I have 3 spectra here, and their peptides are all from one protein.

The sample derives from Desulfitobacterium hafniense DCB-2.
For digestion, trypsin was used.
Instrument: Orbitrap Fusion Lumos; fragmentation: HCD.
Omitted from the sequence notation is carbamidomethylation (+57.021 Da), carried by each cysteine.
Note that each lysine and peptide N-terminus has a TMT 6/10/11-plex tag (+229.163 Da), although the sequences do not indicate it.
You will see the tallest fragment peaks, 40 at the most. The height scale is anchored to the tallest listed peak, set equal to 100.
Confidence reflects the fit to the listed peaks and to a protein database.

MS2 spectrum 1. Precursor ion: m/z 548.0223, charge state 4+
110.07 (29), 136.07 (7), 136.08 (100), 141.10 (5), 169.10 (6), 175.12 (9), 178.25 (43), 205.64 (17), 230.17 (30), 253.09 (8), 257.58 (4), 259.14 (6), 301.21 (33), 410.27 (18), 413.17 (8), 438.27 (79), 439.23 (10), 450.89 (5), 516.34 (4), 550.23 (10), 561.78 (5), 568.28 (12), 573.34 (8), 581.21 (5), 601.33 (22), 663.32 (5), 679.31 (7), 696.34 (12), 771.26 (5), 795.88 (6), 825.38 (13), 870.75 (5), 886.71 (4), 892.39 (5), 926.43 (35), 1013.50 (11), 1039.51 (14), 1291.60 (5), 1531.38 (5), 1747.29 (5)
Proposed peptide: AHYPAEDHLTEQEYTR, very strong
Fragment assignments:
110.07 29 imm. H
136.07 7 unknown
136.08 100 imm. Y
141.10 5 int. PA-CO
169.10 6 int. PA
175.12 9 y1
178.25 43 unknown
205.64 17 unknown
230.17 30 cleaved tag
253.09 8 int. DH
257.58 4 unknown
259.14 6 y2-NH3
301.21 33 b1
410.27 18 a2
413.17 8 int. PAED
438.27 79 b2
439.23 10 y3
450.89 5 unknown
516.34 4 unknown
550.23 10 int. PAEDH
561.78 5 unknown
568.28 12 y4
573.34 8 a3
581.21 5 unknown
601.33 22 b3
663.32 5 int. PAEDHL
679.31 7 y5-NH3
696.34 12 y5
771.26 5 unknown
795.88 6 unknown
825.38 13 y6
870.75 5 unknown
886.71 4 unknown
892.39 5 unknown
926.43 35 y7
1013.50 11 b7
1039.51 14 y8
1291.60 5 y10
1531.38 5 unknown
1747.29 5 unknown

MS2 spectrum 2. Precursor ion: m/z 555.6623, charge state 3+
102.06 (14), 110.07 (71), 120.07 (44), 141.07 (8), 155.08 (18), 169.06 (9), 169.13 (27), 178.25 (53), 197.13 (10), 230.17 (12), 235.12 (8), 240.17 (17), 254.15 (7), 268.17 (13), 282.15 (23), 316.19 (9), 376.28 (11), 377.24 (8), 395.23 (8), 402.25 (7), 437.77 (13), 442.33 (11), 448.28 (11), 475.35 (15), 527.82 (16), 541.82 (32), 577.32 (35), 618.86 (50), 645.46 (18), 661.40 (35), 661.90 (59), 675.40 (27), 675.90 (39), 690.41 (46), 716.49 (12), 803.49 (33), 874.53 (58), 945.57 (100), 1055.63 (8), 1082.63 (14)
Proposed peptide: FAELLAAHPGLPVT, very strong
Fragment assignments:
102.06 14 y1-H2O
110.07 71 imm. H
120.07 44 y1
141.07 8 unknown
155.08 18 int. PG
169.06 9 unknown
169.13 27 int. PV-CO
178.25 53 unknown
197.13 10 int. PV
230.17 12 cleaved tag
235.12 8 int. HP
240.17 17 unknown
254.15 7 unknown
268.17 13 int. PGL
282.15 23 unknown
316.19 9 y3
376.28 11 unknown
377.24 8 b1
395.23 8 unknown
402.25 7 unknown
437.77 13 unknown
442.33 11 unknown
448.28 11 b2
475.35 15 unknown
527.82 16 unknown
541.82 32 b8++
577.32 35 b3
618.86 50 b10++
645.46 18 unknown
661.40 35 unknown
661.90 59 unknown
675.40 27 b11++
675.90 39 b11++ isotope
690.41 46 b4
716.49 12 unknown
803.49 33 b5
874.53 58 b6
945.57 100 b7
1055.63 8 unknown
1082.63 14 b8

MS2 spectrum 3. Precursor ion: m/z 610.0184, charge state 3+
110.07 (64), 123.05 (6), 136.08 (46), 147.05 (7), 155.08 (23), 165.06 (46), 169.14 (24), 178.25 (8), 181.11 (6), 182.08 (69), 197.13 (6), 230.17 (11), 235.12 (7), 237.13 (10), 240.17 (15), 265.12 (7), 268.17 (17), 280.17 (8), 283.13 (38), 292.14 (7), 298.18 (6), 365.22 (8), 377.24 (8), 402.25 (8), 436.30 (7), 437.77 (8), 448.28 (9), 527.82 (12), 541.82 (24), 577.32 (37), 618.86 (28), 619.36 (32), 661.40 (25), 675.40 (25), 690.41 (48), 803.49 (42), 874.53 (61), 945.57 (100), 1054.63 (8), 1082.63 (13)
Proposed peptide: FAELLAAHPGLPVTY, very strong
Fragment assignments:
110.07 64 imm. H
123.05 6 unknown
136.08 46 imm. Y
147.05 7 unknown
155.08 23 int. PG
165.06 46 unknown
169.14 24 int. PV-CO
178.25 8 unknown
181.11 6 unknown
182.08 69 y1
197.13 6 int. PV
230.17 11 cleaved tag
235.12 7 int. HP
237.13 10 unknown
240.17 15 unknown
265.12 7 y2-H2O
268.17 17 int. PGL
280.17 8 int. PVT-H2O
283.13 38 y2
292.14 7 int. HPG
298.18 6 int. PVT
365.22 8 int. PGLP
377.24 8 b1
402.25 8 unknown
436.30 7 unknown
437.77 8 unknown
448.28 9 b2
527.82 12 unknown
541.82 24 b8++
577.32 37 b3
618.86 28 b10++
619.36 32 b10++ isotope
661.40 25 unknown
675.40 25 b11++
690.41 48 b4
803.49 42 b5
874.53 61 b6
945.57 100 b7
1054.63 8 a8
1082.63 13 b8

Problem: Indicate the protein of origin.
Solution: Adenosylcobinamide kinase (Dhaf_3286, B8G2F4).

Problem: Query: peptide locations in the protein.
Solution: FAELLAAHPGLPVT (18-31), FAELLAAHPGLPVTY (18-32), AHYPAEDHLTEQEYTR (96-111).

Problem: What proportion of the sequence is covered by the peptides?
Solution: 31 of its 204 residues (15%).